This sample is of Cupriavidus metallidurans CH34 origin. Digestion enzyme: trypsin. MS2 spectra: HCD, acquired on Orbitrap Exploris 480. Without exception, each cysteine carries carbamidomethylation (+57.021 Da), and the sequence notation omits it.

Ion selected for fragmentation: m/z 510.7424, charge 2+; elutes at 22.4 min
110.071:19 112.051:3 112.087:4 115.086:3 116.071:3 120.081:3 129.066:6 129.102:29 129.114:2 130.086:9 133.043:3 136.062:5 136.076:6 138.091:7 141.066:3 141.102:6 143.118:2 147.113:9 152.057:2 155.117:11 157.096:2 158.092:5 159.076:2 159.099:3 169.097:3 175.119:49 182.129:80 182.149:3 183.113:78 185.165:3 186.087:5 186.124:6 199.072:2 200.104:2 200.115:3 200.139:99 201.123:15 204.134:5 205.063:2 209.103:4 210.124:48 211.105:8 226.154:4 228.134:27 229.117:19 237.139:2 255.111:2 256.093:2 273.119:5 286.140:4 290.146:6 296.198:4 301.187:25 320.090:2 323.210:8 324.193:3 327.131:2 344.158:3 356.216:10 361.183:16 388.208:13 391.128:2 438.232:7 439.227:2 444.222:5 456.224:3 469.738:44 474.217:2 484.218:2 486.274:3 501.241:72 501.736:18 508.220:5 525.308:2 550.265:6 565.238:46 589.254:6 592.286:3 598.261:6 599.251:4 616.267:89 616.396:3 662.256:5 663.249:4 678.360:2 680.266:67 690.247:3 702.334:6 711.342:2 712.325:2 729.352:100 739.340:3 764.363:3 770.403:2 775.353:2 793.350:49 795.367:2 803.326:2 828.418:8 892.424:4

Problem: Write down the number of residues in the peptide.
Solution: The peptide is 9 residues long.

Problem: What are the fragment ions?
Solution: 175.119: y(1)+, 290.146: y(2)+, 361.183: y(3)+, 508.220: y(4)+, 565.238: y(5)+, 680.266: y(6)+, 793.350: y(7)+, 892.424: y(8)+, 228.134: b(2)+, 158.092: y(1)-NH3+, 273.119: y(2)-NH3+, 344.158: y(3)-NH3+, 444.222: y(4)-CH4SO+, 501.241: y(5)-CH4SO+, 616.267: y(6)-CH4SO+, 662.256: y(6)-H2O+, 729.352: y(7)-CH4SO+, 828.418: y(8)-CH4SO+, 210.124: b(2)-H2O+, 211.105: b(2)-NH3+, 323.210: b(3)-H2O+, 324.193: b(3)-NH3+, 438.232: b(4)-H2O+, 200.139: a(2)+, 501.736: p-H2O++, 286.140: internal-IDG, 320.090: internal-DGM[+15.9949], 391.128: internal-DGM[+15.9949]A, 112.087: imm(R-NH3), 129.114: imm(R)

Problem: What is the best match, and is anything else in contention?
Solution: QVIDGM[+15.9949]ADR
Confidence: 0.99

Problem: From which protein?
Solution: Acetoacetyl-CoA reductase (phaB, Q1LNN5), residues 122 to 130.

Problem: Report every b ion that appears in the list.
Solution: b2.

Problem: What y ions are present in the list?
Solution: y1, y2, y3, y4, y5, y6, y7 and y8.

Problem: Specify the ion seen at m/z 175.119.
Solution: You are looking at y(1)+ at m/z 175.119, which corresponds to the last residue (R), charge 1+.